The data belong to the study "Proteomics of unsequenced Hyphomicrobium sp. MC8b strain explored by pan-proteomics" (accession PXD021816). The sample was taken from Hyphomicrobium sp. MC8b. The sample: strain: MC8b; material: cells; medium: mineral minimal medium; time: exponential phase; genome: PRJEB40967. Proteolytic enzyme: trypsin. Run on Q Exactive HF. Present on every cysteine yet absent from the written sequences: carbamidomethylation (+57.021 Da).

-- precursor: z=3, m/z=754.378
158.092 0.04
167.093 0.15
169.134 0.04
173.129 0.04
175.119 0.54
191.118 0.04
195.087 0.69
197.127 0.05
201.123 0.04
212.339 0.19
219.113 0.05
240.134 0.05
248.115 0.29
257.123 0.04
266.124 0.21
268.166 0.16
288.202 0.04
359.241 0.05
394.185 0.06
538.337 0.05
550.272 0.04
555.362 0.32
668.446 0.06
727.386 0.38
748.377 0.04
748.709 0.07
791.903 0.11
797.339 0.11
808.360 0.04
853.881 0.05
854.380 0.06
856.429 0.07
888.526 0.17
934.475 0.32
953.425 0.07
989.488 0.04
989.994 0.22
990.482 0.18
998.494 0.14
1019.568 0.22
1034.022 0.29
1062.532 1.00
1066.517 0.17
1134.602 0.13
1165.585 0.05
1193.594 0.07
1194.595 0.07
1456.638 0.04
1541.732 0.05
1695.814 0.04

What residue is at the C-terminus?
The residue is arginine (R).

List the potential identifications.
HGAQGVEEYRDMGYLPVALR, very strong, 99%

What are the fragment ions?
y1: 175.119
y2: 288.202
y3: 359.241
y5: 555.362
y6: 668.446
y8: 888.526
y9: 1019.568
y10: 1134.602
y12(2+): 727.386
y13(2+): 791.903
y14(2+): 856.429
y16(2+): 934.475
y17(2+): 998.494
y18(2+): 1034.022
y19(2+): 1062.532
b2: 195.087
b3: 266.124
b4: 394.185
b6: 550.272
b8: 808.360
b14(2+): 797.339
b15(2+): 853.881
y1-NH3: 158.092
y5-NH3: 538.337
y17-H2O(2+): 989.488
y17-NH3(2+): 989.994
b3-H2O: 248.115
b9-H2O: 953.425
a2: 167.093
precursor-H2O(3+): 748.377
precursor-NH3(3+): 748.709
int. PV-CO: 169.134
int. PV: 197.127
int. GAQ: 257.123
int. PVA: 268.166
b15(2+) iso1: 854.380

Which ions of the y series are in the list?
y1, y2, y3, y5, y6, y8, y9, y10, y12, y13, y14, y16, y17, y18 and y19.

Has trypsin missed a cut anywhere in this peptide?
The missed-cleavage count is 1, with no cut after R10.